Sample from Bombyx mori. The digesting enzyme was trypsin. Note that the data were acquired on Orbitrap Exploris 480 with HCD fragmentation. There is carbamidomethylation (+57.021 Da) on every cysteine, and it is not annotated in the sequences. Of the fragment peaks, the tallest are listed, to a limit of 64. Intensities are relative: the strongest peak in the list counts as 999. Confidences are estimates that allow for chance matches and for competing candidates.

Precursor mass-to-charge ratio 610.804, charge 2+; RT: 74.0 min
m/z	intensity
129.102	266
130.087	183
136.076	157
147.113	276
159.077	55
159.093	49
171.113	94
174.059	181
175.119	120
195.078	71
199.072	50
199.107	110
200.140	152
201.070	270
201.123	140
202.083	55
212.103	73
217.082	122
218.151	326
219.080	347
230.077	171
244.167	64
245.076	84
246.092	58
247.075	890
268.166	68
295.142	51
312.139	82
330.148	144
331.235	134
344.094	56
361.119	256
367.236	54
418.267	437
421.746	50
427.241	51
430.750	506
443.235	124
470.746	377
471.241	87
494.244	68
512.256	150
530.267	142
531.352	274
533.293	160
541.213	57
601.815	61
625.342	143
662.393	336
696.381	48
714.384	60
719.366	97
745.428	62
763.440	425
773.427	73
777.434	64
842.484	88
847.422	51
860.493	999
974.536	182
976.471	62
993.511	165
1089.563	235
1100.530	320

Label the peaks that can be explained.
{"y1": 147.113, "y2": 218.151, "y3": 331.235, "y4": 418.267, "y5": 531.352, "y6": 662.393, "y7": 763.440, "y8": 860.493, "y8(2+)": 430.750, "y9": 974.536, "y10": 1089.563, "b2": 247.075, "b3": 361.119, "y1-H2O": 129.102, "y1-NH3": 130.087, "y2-H2O": 200.140, "y2-NH3": 201.123, "y7-H2O": 745.428, "y8-H2O": 842.484, "y8-H2O(2+)": 421.746, "b3-NH3": 344.094, "b5-H2O": 541.213, "a2": 219.080, "int(PT-CO)": 171.113, "int(PT)": 199.107, "int(DN-CO)": 202.083, "int(NP)": 212.103, "int(DN)": 230.077, "int(PTM-H2O)": 312.139, "int(PTM)": 330.148, "int(PTML)": 443.235, "int(PTMLS)": 530.267}

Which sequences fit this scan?
* MDNPTMLSIAK (0.99)

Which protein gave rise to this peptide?
NADP-dependent oxidoreductase domain-containing protein (A0A8R2R4L8), residues 234 to 244; it is shared, with other genes numbering 1.